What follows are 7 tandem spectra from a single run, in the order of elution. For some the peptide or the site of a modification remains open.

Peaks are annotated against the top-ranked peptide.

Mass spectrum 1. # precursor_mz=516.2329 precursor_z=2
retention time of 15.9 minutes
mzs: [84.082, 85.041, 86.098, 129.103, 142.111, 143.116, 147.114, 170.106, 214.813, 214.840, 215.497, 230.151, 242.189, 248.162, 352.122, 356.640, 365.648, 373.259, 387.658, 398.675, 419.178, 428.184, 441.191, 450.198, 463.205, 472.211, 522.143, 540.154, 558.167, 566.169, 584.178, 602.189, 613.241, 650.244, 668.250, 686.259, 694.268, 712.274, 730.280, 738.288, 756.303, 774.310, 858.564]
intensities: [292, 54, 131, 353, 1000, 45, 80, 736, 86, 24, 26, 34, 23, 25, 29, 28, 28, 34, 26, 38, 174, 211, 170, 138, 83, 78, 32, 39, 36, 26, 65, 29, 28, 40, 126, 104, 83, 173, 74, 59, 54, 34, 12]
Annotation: -
Possible identities: unknown

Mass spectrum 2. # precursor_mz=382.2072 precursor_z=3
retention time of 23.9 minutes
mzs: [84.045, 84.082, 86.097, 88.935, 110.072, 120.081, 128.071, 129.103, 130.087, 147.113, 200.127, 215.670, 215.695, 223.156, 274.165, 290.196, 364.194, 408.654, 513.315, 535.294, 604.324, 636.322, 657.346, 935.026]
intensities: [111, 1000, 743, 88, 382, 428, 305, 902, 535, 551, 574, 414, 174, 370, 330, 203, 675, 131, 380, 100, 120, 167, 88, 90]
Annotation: -
Possible identities: unidentified

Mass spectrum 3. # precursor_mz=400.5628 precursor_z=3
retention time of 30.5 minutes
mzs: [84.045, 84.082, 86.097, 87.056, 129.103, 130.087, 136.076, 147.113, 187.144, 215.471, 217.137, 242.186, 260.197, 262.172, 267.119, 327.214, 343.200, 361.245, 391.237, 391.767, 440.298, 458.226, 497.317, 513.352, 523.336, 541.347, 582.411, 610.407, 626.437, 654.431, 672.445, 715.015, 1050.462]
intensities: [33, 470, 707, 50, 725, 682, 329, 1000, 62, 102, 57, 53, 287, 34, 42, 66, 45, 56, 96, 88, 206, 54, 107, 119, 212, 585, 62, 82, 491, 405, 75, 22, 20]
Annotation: -
Possible identities: unassigned

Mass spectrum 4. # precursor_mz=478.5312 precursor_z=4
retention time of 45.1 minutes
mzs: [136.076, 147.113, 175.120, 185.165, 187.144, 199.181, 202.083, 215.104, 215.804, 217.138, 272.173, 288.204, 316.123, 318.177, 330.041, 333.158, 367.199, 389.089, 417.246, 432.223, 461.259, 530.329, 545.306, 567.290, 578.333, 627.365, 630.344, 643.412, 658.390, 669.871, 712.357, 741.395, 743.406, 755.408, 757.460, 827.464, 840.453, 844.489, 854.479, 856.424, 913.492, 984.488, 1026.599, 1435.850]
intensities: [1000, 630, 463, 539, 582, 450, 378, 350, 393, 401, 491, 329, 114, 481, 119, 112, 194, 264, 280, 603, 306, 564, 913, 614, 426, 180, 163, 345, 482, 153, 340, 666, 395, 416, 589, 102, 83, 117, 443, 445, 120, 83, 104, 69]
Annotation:
147.113: y1 +K
318.177: y4 +GGG
432.223: y5 +N
545.306: y6 +L
658.390: y7 +I
757.460: y8 +V
1026.599: b9
627.365: b11++ +QV
Possible identities:
* IKDKVNTNLQVILNGGGK [99%]
Calculated mass: 1910.0949 Da
Matched intensity: 24%
Bond coverage: 7 of 17
From protein: Acyl-CoA synthetase (PF3D7_0731600, Q8I6Z1)

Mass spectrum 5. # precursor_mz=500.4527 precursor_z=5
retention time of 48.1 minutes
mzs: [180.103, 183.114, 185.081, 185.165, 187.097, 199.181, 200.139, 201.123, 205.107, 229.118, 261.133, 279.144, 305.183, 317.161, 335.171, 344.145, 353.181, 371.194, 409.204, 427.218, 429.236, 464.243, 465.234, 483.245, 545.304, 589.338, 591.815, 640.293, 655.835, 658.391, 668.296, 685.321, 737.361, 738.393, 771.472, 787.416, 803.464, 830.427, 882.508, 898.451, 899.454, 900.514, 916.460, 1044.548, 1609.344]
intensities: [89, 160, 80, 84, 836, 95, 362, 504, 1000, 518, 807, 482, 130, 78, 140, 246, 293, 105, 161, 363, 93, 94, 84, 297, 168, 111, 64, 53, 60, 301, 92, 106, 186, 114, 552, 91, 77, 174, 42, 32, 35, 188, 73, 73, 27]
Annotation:
305.183: y3 +SAK
787.416: y7
916.460: y8 +E
1044.548: y9 +K
655.835: y11++ +EH
737.361: y12++ +Y
229.118: b2 +ID
344.145: b3 +D
685.321: b6 +INN
200.139: y2-H2O
335.171: y6-NH3++
898.451: y8-H2O
668.296: b6-NH3
201.123: a2
899.454: y8-H2O isotope
Possible identities:
* IDDINNLNIYEHKETMHLSAK [90%]
Calculated mass: 2497.2271 Da
Matched intensity: 27%
Bond coverage: 9 of 20
From protein: High molecular weight rhoptry protein 2 (RhopH2, C0H571)

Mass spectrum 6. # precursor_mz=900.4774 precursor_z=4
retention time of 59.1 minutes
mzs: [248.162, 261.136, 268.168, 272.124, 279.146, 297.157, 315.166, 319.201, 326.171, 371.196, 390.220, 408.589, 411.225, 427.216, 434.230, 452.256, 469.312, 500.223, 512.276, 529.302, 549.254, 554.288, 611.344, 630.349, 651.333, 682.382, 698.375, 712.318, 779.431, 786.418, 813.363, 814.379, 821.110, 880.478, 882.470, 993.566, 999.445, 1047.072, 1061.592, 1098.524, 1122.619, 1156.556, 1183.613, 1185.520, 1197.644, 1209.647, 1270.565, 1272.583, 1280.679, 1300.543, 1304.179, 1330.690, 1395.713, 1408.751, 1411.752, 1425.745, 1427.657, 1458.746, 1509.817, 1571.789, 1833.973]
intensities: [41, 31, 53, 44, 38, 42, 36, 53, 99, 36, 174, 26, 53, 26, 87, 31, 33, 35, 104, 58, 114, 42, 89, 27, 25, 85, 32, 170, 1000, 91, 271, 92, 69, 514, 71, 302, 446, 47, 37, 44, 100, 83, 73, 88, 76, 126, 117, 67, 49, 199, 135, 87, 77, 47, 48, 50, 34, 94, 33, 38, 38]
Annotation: -
Possible identities: no peptide assigned

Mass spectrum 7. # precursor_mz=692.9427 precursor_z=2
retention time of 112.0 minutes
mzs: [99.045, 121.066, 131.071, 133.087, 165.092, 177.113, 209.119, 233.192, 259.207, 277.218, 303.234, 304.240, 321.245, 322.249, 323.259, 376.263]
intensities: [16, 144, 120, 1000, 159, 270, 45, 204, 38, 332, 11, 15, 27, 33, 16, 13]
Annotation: -
Possible identities: no peptide assigned

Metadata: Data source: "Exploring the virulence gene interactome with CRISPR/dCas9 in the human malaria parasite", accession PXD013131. Organism(s): Plasmodium falciparum 3D7. The sample: strain: 3D7. Protease used: trypsin. Spectra from Q Exactive HF-X, fragmentation method HCD.